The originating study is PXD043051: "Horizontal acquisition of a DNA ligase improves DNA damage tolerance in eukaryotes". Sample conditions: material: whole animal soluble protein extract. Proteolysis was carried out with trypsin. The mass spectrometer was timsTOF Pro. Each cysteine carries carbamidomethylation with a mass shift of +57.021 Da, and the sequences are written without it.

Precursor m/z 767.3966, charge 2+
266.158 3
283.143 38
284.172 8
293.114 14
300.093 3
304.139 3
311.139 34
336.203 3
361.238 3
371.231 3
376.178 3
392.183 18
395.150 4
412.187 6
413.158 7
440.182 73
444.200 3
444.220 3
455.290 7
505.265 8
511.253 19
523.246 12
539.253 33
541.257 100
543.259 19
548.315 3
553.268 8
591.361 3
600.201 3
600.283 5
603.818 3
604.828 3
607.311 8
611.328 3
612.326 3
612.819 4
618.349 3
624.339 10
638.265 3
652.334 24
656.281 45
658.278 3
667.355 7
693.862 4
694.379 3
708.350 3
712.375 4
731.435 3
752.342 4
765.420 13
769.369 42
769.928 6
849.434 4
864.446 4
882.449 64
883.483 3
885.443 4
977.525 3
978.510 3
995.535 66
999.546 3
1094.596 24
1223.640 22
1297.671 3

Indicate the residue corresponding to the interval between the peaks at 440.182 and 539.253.
Observed difference: 99.071. Matching residue: valine (V). Residue mass: 99.068.

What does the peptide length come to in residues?
Length: 12 residues.

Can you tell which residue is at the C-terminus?
Lysine, i.e. K.

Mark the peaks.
{"y(4)+": 541.257, "b(3)+": 440.182, "y(8)+": 995.535, "y(7)+": 882.449, "y(5)+": 656.281, "y(6)+": 769.369, "a(2)+": 283.143, "b(2)+": 311.139, "b(4)+": 539.253, "y(9)+": 1094.596, "b(5)+": 652.334, "y(10)+": 1223.640, "a(4)+": 511.253, "internal-YEV": 392.183, "internal-YE": 293.114, "b(6)+": 765.420, "y(4)-H2O+": 523.246, "a(5)+": 624.339, "internal-YEVI": 505.265, "y(2)+": 284.172, "internal-EVIL": 455.290, "a(3)+": 412.187, "internal-PCH": 395.150, "y(6)-NH3+": 752.342, "y(11)++": 693.862, "y(7)-H2O+": 864.446, "y(3)+": 444.200, "y(10)++": 612.326, "y(8)-H2O+": 977.525, "y(8)-NH3+": 978.510, "y(6)-H2O++": 376.178, "y(5)-H2O+": 638.265, "y(10)-NH3++": 603.818}

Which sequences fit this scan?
{"FYEVILIDPCHK": 0.99}